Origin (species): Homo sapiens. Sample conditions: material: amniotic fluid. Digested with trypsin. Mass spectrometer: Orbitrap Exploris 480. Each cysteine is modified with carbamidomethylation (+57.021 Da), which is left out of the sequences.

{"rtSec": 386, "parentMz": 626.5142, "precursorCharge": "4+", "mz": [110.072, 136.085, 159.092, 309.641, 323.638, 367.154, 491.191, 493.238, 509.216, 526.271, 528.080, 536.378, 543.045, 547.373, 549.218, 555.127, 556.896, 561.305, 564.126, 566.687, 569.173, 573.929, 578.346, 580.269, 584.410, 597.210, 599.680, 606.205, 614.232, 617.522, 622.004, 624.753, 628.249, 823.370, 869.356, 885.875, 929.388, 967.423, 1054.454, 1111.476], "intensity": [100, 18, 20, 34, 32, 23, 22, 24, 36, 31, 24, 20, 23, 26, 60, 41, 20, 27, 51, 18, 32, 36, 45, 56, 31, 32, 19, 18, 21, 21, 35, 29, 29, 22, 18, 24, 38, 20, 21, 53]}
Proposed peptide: (+26.02)-HGSGSGHSSSYGQHGSGSGWSSSSGR 30%
Measured neutral mass: 2502.028 Da
Peaks accounted for: 110.072 Imm-H, 136.085 a1, 159.092 Imm-W, 323.638 b7++, 367.154 b8++, 493.238 y5, 580.269 y6, 823.370 y8, 869.356 b19++, 885.875 y18++, 929.388 y19++, 967.423 y10, 1054.454 y11, 1111.476 y12